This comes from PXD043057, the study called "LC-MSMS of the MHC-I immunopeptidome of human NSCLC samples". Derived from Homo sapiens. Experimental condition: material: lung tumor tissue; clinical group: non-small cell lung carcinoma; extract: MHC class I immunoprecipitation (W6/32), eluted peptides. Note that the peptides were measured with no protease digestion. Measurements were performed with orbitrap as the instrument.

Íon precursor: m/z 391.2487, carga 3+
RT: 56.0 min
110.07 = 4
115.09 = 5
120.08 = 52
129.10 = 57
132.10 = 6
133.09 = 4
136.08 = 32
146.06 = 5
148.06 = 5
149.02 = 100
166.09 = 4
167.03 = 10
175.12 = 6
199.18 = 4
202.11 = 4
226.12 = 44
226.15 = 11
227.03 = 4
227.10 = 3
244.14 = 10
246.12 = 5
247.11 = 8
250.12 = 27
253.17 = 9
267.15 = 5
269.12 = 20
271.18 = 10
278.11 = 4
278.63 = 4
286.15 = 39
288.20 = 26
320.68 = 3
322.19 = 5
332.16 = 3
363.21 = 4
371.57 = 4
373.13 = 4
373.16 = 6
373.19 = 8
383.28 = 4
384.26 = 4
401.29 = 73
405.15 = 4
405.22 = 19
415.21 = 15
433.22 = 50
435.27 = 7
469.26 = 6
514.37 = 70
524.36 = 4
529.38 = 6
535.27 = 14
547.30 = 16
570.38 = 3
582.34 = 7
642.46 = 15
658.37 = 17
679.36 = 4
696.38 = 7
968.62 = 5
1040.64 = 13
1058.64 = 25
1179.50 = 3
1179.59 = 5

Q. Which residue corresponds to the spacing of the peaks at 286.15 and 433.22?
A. The gap amounts to 147.07; the matching residue is phenylalanine (F) at residue mass 147.07.

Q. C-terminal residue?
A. L/I (leucine or isoleucine).

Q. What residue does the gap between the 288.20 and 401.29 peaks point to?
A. The gap is 113.09, which matches leucine or isoleucine (L/I), residue mass 113.08.

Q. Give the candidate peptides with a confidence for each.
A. ERFPKLLRL (0.99)

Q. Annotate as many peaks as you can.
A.
- y1+ +L, 132.10
- y2+ +R, 288.20
- y3+ +L, 401.29
- y4+ +L, 514.37
- y5+ +K, 642.46
- b2+ +ER, 286.15
- b3+ +F, 433.22
- b5+ +PK, 658.37
- b8+ +LLR, 1040.64
- y2-NH3+, 271.18
- y3-H2O+, 383.28
- y3-NH3+, 384.26
- b2-NH3+, 269.12
- b3-H2O+, 415.21
- b5-H2O++, 320.68
- a3+, 405.22
- int PK, 226.15
- Imm-F, 120.08

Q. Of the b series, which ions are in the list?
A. b2, b3, b5 and b8.

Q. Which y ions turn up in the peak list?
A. y1, y2, y3, y4 and y5.

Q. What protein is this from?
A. Nuclear RNA export factor 1 (NXF1, Q9UBU9), residues 343 to 351.

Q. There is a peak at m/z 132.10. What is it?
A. The peak at m/z 132.10 is assigned to y1+, which represents the last residue (L), charge 1+.